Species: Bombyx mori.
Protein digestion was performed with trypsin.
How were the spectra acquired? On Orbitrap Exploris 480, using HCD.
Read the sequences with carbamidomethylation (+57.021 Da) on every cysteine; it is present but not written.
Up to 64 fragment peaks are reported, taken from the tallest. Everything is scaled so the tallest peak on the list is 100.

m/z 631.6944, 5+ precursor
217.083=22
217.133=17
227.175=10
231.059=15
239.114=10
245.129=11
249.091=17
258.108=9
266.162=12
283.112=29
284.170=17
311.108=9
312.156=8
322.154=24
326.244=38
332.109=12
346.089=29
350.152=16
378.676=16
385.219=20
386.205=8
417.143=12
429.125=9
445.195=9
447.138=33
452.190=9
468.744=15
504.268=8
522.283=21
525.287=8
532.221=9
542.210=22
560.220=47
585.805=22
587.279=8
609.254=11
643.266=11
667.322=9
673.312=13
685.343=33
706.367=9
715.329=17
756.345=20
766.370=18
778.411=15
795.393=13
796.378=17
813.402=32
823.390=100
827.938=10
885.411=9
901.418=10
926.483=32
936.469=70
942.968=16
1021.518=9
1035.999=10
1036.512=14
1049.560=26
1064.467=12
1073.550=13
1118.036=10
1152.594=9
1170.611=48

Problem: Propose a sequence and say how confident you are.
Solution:
* ITDDDLTM(+15.99)YWDDVKEQPFLQYHTHK	99%

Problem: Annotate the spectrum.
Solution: 1170.61 (y9), 560.22 (b5), 685.34 (y5), 447.14 (internal TDDD), 813.40 (y6), 926.48 (y7), 346.09 (internal DDD), 542.21 (b5-H2O), 585.81 (y9++), 522.28 (y4), 756.35 (b7-H2O), 385.22 (y3), 796.38 (y6-NH3), 284.17 (y2), 942.97 (y15++), 778.41 (y12++), 795.39 (y6-H2O), 1073.55 (y8), 673.31 (b6), 332.11 (internal TDD), 417.14 (internal WDD), 266.16 (y2-H2O), 1036.00 (y16++), 827.94 (y13++), 445.20 (b4), 532.22 (a5), 667.32 (y5-H2O), 1152.59 (y9-H2O), 504.27 (y4-H2O), 312.16 (b3-H2O), 386.21 (internal KEQ)
Apparently also in the isolation window: VLILGGCGFIGR (2+), giving 326.24 (b3), 766.37 (y7), 823.39 (y8), 936.47 (y9), 1049.56 (y10)